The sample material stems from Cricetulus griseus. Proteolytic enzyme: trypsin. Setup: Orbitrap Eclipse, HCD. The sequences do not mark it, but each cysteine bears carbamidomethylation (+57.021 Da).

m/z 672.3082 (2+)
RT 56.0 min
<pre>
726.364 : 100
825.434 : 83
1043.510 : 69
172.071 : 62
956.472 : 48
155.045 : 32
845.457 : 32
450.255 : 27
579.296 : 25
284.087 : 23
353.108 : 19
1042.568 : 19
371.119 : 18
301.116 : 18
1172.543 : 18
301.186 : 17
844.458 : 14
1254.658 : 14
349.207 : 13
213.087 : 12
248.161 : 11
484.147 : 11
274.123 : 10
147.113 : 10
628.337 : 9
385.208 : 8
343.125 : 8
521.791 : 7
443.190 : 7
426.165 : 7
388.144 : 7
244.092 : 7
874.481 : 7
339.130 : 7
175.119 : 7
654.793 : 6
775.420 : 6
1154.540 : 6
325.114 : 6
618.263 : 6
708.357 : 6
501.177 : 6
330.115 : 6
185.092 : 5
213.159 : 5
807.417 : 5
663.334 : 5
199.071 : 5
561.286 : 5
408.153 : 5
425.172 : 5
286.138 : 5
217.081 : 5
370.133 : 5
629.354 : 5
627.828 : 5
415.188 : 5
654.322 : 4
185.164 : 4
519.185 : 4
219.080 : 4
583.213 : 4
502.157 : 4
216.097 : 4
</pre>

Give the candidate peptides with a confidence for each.
1) GNESMVFETTTK [near certain]

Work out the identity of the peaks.
147.113 = y1 +K | 248.161 = y2 +T | 349.207 = y3 +T | 450.255 = y4 +T | 579.296 = y5 +E | 726.364 = y6 +F | 825.434 = y7 +V | 956.472 = y8 +M | 1043.510 = y9 +S | 1172.543 = y10 +E | 172.071 = b2 +GN | 301.116 = b3 +E | 388.144 = b4 +S | 519.185 = b5 +M | 618.263 = b6 +V | 561.286 = y5-H2O | 708.357 = y6-H2O | 807.417 = y7-H2O | 1154.540 = y10-H2O | 155.045 = b2-NH3 | 284.087 = b3-NH3 | 370.133 = b4-H2O | 371.119 = b4-NH3 | 501.177 = b5-H2O | 502.157 = b5-NH3 | 199.071 = int ES-H2O | 216.097 = int NE-CO | 217.081 = int ES | 219.080 = int SM | 244.092 = int NE